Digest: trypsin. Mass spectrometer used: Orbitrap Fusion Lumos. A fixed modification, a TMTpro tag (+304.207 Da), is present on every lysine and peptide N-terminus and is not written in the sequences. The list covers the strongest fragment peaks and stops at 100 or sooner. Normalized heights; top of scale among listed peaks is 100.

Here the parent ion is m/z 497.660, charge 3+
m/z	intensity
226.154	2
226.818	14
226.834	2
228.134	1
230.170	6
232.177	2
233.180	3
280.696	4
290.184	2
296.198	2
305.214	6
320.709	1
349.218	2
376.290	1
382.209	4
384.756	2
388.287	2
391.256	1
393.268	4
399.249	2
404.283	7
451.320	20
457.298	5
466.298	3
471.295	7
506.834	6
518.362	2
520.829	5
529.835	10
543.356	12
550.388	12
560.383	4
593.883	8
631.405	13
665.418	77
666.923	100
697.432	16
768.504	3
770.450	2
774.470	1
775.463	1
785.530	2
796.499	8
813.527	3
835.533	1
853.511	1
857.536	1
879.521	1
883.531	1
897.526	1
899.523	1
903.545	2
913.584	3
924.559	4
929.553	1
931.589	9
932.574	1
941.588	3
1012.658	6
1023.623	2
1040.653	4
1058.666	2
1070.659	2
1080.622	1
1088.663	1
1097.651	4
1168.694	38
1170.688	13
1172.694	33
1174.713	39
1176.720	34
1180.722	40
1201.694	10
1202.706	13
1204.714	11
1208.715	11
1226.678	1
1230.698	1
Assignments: {"b2++": 280.696, "cleaved tag": 305.214, "b3-NH3++": 320.709, "b4-NH3++": 349.218, "a1": 376.290, "b1": 404.283, "y1": 451.320, "y6++": 466.298, "b6++": 471.295, "b7++": 520.829, "b2-NH3": 543.356, "y2": 550.388, "b2": 560.383, "b4-NH3": 697.432, "a5": 785.530, "b5-NH3": 796.499, "b5": 813.527, "a6": 913.584, "b6-NH3": 924.559, "y6": 931.589, "b6": 941.588, "a7": 1012.658, "b7-NH3": 1023.623, "b7": 1040.653, "y7-NH3": 1070.659}
Top candidate: VRPGVQVK (99%)
PTMs: only the fixed ones
Chemical formula: C55[13C]14H121N15[15N]4O16
Bond coverage: 5 of 7
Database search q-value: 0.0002
Observed mass: 1489.958 Da
Order taken from the database: P3-V5